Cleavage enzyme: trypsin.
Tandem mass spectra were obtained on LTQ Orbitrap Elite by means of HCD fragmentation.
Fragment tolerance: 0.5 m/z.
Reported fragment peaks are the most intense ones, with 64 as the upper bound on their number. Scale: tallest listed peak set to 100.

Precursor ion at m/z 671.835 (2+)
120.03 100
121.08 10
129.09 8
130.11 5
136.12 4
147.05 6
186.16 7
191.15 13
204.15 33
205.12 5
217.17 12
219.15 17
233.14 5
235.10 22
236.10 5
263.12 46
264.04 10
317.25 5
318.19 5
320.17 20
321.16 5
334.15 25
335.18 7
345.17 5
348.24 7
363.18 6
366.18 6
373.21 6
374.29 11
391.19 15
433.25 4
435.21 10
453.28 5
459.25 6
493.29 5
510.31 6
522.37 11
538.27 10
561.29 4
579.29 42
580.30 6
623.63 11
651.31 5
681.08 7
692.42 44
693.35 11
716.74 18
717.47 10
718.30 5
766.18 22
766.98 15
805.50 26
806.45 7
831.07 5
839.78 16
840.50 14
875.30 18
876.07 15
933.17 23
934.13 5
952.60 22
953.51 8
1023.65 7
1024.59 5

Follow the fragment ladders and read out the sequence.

Precursor m/z 671.835 at 2+ works out to 1341.655 Da neutral mass.

y ladder, read from the C-terminal end, beginning with water plus a proton (19.018):
y1 147.05: +128.03 = K/Q
y2 204.15: +57.10 = G
y4 348.24: +144.09 = a gap, perhaps G + S
y5 435.21: +86.97 = S
y6 522.37: +87.16 = S
y7 579.29: +56.92 = G
y8 692.42: +113.13 = L/I
y9 805.50: +113.08 = L/I
y10 952.60: +147.10 = F
y11 1023.65: +71.05 = A
Gap from the last y ion to MH+: 319.01 = a gap, perhaps R + Y

b ions: N-terminus first, starting mass one proton (1.007):
b(n) 320.17: +319.16 = a gap, perhaps R + Y
b(n) 391.19: +71.02 = A
b(n) 538.27: +147.08 = F
b(n) 651.31: +113.04 = L/I

That gives <319.16>AFLLGSS<144.09>G(K/Q); these steps do not settle the rest. Read L as L or I.

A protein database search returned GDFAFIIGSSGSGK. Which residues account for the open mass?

Gap 319.16 -> GDF (319.117)
Gap 144.09 -> GS (144.053)
The peptide's calculated mass is 1341.656 Da.

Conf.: secure
Peak labels: immonium F at 120.03, y(1)-18 at 129.09, y(1) at 147.05, y(2)-18 at 186.16, y(2) at 204.15, b(3) at 320.17, y(4) at 348.24, a(4) at 363.18, b(4)-18 at 373.21, b(4) at 391.19, y(5) at 435.21, a(5) at 510.31, y(6) at 522.37, b(5) at 538.27, y(7)-18 at 561.29, y(7) at 579.29, y(7) 13C at 580.30, b(6) at 651.31, y(8) at 692.42, y(8) 13C at 693.35, y(9) at 805.50, y(9) 13C at 806.45, y(10) at 952.60, y(10) 13C at 953.51, y(11) at 1023.65